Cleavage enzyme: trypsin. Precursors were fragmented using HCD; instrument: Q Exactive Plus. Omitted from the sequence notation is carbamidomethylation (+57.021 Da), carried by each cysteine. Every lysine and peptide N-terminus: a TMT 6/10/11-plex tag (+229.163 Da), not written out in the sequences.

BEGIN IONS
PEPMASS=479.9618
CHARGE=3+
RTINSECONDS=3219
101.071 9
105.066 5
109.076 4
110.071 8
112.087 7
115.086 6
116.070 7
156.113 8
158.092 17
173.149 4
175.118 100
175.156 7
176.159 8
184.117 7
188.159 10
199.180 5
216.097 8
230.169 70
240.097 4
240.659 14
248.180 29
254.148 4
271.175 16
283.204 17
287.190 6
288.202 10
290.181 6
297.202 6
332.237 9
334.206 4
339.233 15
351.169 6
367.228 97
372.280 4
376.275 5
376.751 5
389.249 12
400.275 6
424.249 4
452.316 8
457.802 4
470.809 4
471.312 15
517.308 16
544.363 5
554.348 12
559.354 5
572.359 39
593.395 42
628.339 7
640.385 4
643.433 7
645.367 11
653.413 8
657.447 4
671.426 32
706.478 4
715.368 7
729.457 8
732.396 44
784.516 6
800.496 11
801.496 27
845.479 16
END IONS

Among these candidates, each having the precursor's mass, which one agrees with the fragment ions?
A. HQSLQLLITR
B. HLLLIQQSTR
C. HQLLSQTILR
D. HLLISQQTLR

The answer is D. Matched b and y ions stand at 4 for A, 9 for B, 4 for C and 13 for D.

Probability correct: 99%
Matched peaks: imm Q at 101.071, imm H at 110.071, imm R-NH3 at 112.087, y1-NH3 at 158.092, y1 at 175.118, b1²⁺ at 184.117, int SQ at 216.097, intact tag at 230.169, b2²⁺ at 240.659, y2-NH3 at 271.175, y2 at 288.202, b3²⁺ at 297.202, a1 at 339.233, b1 at 367.228, y3 at 389.249, a2 at 452.316, y4 at 517.308, b3 at 593.395, y5-NH3 at 628.339, y5 at 645.367, b4 at 706.478, y6-NH3 at 715.368, y6 at 732.396, y7 at 845.479